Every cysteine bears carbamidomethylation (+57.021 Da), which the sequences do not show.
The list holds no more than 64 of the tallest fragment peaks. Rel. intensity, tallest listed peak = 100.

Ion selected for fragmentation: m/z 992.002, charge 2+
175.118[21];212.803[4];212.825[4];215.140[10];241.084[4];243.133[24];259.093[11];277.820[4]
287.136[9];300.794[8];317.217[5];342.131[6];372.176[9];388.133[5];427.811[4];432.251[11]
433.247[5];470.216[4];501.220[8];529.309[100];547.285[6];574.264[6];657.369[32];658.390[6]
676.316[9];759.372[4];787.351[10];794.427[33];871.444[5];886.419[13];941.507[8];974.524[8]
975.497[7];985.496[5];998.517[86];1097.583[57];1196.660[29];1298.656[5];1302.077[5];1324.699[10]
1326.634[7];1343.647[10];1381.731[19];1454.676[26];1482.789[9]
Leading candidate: LEEETGQVVGFHQPGSIR [0.99]
Modified residues: none
Share of listed intensity explained: 83%
Bonds covered: 14 of 17
Source protein: Dimethylglycine dehydrogenase, mitochondrial (Dmgdh, Q63342)
Position in protein: 112-129
Neutral mass: 1981.989 Da
Residues whose order the peaks leave open: L1-E2, G15-I17
Matched peaks:
529.309: y5
998.517: y9
1097.583: y10
794.427: y7
657.369: y6
1196.660: y11
1454.676: b13
243.133: b2
175.118: y1
1381.731: y13
886.419: b8
432.251: y4
259.093: internal-EE
787.351: b7
1324.699: y12
215.140: a2
1482.789: y14
287.136: internal-TGQ
372.176: b3
501.220: b4
941.507: y8
1326.634: b12
985.496: b9
388.133: internal-EEE
241.084: internal-EE-H2O
470.216: internal-GFHQ

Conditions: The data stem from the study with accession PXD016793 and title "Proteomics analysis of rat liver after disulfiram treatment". The sample was sourced from Rattus norvegicus. The study asks how long-term dietary disulfiram changes the liver proteome in relation to its anti-obesity effects. Male Sprague-Dawley rats were fed standard diet alone or supplemented with a low or high dose of disulfiram for 12 weeks (8 per group). Livers were analysed by label-free proteomics. Sample conditions: strain: Sprague-Dawley; material: liver; treatment: none (standard diet alone); dose: 0 mg/kg body weight; medium: standard diet; time: 12 weeks. Digestion was done with trypsin. Which instrument and fragmentation? Q Exactive and HCD.